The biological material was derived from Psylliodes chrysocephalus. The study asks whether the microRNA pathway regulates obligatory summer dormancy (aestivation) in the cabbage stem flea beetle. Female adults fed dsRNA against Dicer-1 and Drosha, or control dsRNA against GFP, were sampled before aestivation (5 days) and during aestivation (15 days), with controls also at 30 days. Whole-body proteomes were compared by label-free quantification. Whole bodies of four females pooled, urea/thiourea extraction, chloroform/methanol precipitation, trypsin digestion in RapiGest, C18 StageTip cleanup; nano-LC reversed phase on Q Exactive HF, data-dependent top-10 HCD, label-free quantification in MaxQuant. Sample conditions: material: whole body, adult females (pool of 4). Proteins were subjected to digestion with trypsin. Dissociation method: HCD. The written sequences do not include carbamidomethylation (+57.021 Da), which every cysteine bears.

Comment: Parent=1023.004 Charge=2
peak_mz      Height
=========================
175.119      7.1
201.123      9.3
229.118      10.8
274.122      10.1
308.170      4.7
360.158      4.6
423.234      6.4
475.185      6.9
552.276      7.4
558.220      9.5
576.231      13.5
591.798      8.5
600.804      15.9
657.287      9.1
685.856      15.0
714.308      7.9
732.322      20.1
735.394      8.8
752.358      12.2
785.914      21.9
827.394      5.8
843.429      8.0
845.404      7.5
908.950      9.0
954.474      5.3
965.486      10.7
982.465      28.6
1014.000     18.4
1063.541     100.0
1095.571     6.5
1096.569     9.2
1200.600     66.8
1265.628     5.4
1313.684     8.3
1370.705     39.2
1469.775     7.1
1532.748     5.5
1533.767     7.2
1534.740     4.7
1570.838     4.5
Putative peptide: DLMDTVGIHPTIAEEFTR
Probability: 99%
Close rivals: nothing close
Calculated monoisotopic mass: 2043.9935 Da
Matched intensity: 91%
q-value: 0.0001
Protein match: thioredoxin-disulfide reductase (NADPH) (PSYICH_LOCUS8574, A0A9P0GGZ1)
Taxon: Psylliodes chrysocephalus
Measured neutral mass: 2043.993 Da
Annotation: 175.119 is y1, 423.234 is y3, 552.276 is y4, 752.358 is y6, 1063.541 is y9, 1200.600 is y10, 600.804 is y10²⁺, 1313.684 is y11, 1370.705 is y12, 685.856 is y12²⁺, 1469.775 is y13, 735.394 is y13²⁺, 785.914 is y14²⁺, 843.429 is y15²⁺, 908.950 is y16²⁺, 965.486 is y17²⁺, 229.118 is b2, 360.158 is b3, 475.185 is b4, 576.231 is b5, 732.322 is b7, 845.404 is b8, 982.465 is b9, 591.798 is y10-H2O²⁺, 558.220 is b5-H2O, 657.287 is b6-H2O, 714.308 is b7-H2O, 827.394 is b8-H2O, 201.123 is a2, 954.474 is a9, 1014.000 is parent-H2O²⁺, 308.170 is internal GIH